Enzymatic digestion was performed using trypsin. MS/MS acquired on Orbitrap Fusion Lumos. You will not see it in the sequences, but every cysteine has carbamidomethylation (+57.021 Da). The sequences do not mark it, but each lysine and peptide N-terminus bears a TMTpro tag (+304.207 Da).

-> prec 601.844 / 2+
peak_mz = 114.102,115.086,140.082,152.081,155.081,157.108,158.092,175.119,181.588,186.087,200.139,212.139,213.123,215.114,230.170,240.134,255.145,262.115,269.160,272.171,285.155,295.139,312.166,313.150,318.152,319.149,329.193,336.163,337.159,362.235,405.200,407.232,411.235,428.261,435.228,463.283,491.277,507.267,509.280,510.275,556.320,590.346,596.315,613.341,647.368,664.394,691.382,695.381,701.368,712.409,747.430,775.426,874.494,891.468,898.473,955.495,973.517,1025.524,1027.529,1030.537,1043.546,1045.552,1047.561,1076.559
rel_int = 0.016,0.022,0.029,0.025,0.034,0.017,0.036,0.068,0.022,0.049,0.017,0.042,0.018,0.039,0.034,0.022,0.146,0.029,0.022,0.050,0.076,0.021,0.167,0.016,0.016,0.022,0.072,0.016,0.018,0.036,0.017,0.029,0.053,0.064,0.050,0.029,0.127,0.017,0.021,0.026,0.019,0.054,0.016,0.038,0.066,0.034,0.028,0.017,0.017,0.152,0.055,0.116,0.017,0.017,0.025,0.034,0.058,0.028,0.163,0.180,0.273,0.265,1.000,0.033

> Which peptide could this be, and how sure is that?
  GEVGQVGPR | 99%

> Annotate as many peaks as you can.
157.108,y1-H2O
158.092,y1-NH3
175.119,y1
255.145,y2-NH3
272.171,y2
285.155,internal VGQ
312.166,y3-NH3
329.193,y3
362.235,b1
411.235,y4-NH3
428.261,y4
463.283,a2
491.277,b2
556.320,y5
590.346,b3
596.315,y6-NH3
613.341,y6
647.368,b4
695.381,y7-NH3
712.409,y7
747.430,a5
775.426,b5
874.494,b6

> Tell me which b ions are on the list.
b1, b2, b3, b4, b5 and b6.

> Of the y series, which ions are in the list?
y1, y2, y3, y4, y5, y6 and y7.